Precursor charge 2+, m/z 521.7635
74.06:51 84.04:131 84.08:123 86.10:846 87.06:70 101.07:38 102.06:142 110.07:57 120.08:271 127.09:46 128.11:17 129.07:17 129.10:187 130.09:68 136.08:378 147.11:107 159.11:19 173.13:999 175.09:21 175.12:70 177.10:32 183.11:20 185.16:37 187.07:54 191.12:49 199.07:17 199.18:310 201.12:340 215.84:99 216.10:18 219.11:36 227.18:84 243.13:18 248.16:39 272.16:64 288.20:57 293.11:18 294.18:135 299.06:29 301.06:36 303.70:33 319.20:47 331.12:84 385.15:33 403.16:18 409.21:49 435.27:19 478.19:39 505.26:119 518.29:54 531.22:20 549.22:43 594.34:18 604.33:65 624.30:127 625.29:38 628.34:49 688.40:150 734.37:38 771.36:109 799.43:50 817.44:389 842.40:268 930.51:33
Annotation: {"147.11": "y1", "294.18": "y2", "409.21": "y3", "624.30": "y5", "771.36": "y6", "842.40": "y7", "201.12": "b2", "272.16": "b3", "129.10": "y1-H2O", "130.09": "y1-NH3", "183.11": "b2-H2O", "173.13": "a2", "191.12": "internal AF-CO", "216.10": "internal TN", "219.11": "internal AF", "331.12": "internal TND", "478.19": "internal FTND", "74.06": "T immonium", "84.08": "K-NH3 immonium", "86.10": "L/I immonium", "87.06": "N immonium", "120.08": "F immonium"}
Ranked matches:
  SLAFTNDFK (prob. 0.99)
Modifications: none | Chemical formula: C48H71N11O15 | Error: -0.6 ppm | Matched intensity: 58% | Species: Streptococcus mutans | Measured neutral mass: 1041.512 Da | Residues whose order the peaks leave open: S1-L2, T5-N6

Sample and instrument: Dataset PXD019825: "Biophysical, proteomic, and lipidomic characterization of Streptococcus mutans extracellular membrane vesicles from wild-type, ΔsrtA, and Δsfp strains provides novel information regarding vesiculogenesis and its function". Derived from Streptococcus mutans serotype C. Sample conditions: material: cytoplasmic membrane; medium: Terleckyj defined medium; genotype: srtA deletion. Digestion was done with trypsin. Instrument of acquisition: Q Exactive HF.